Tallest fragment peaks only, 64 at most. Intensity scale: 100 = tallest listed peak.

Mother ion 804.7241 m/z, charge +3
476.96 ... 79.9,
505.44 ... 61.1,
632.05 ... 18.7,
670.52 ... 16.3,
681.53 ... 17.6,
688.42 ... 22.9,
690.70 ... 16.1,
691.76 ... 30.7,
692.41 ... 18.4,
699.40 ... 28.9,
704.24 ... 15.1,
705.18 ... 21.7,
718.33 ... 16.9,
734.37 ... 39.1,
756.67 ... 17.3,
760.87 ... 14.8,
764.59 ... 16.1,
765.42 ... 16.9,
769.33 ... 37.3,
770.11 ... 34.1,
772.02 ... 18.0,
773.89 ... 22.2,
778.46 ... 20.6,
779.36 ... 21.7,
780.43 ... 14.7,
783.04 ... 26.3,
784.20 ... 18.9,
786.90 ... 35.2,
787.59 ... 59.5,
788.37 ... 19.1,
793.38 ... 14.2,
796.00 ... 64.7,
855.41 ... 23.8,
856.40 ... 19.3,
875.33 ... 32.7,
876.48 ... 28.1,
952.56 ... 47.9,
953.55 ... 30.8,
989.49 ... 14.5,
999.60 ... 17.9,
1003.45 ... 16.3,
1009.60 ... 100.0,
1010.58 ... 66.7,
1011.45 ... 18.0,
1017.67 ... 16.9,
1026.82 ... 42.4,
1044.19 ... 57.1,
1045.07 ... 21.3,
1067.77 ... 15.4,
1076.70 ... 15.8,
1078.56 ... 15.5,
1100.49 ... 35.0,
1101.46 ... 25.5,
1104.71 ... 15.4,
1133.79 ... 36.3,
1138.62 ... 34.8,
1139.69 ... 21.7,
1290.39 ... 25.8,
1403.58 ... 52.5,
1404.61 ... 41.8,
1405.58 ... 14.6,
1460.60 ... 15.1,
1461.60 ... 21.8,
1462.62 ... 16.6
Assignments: y10 at 1009.60; y9 2+ at 476.96; y10 M+1 at 1010.58; y10 2+ at 505.44; b12 at 1403.58; y9 at 952.56; y19 2+ at 1026.82; b12 M+1 at 1404.61; y14 2+ at 769.33; b21 2+ at 1133.79; b8 at 875.33; y9 M+1 at 953.55; b11 at 1290.39; y8 at 855.41; b14 2+ at 779.36; b13 at 1460.60; b9 at 989.49
Peptide: NFVN(+0.98)GQDVNDWIGPPNNNGVIK (confidence 65%); else N(+0.98)FVNGQDVNDWIGPPNNNGVIK (confidence 15%); else NFVNGQ(+0.98)DVNDWIGPPNNNGVIK (confidence 5%)
The doubt is over which residue is modified.
Measured neutral mass: 2411.150 Da

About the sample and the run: Proteins were subjected to digestion with trypsin. Acquisition details: instrument LTQ Orbitrap Velos, fragmentation CID. Expect fragment mass errors of up to 0.5 m/z.